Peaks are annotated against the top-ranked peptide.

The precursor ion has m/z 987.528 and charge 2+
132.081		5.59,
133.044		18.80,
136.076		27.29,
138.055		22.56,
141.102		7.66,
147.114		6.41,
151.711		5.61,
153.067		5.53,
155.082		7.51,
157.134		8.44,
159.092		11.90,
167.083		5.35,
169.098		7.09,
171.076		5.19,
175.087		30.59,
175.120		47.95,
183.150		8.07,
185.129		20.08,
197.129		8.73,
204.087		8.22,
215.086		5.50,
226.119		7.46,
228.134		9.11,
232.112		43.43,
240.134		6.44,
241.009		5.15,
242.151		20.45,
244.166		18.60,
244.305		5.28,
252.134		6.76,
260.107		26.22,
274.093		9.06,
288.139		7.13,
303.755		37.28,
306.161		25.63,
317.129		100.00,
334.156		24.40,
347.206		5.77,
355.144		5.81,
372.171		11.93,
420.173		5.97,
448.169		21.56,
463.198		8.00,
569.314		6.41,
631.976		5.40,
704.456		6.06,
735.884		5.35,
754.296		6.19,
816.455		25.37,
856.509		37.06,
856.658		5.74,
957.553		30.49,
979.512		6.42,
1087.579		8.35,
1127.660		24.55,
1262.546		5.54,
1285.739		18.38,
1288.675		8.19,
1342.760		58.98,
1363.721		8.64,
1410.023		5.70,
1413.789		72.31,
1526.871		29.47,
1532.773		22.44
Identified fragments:
- y1, 175.120
- y7, 856.509
- y8, 957.553
- y10, 1127.660
- y12, 1285.739
- y13, 1342.760
- y14, 1413.789
- y15, 1526.871
- b2, 260.107
- b3, 317.129
- b4, 448.169
- a1, 133.044
- a2, 232.112
- a4, 420.173
- int IA-CO, 157.134
- int IA, 185.129
- int QV, 228.134
- int LQ, 242.151
- int VGM, 288.139
- int PMLQV, 569.314
Rank 1: C[+57.0215]VGMIAGGTGITPMLQVIR
How sure: 99%
Molecular formula: C84H148N24O24S3
Share of listed intensity explained: 56%
Cleavages seen: 10 of 18
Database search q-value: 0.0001
Protein match: NADH-cytochrome b5 reductase (CYB5R3, A0A9L0SKQ3)
Protein positions: 182-200
Organism: Equus caballus

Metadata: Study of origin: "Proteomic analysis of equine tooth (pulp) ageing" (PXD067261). Sample: Equus caballus. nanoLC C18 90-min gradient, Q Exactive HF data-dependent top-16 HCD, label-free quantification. Recorded for this sample: material: dental pulp of cheek tooth; extract: guanidine hydrochloride extract. Proteins were subjected to digestion with trypsin. Instrument = Q Exactive HF.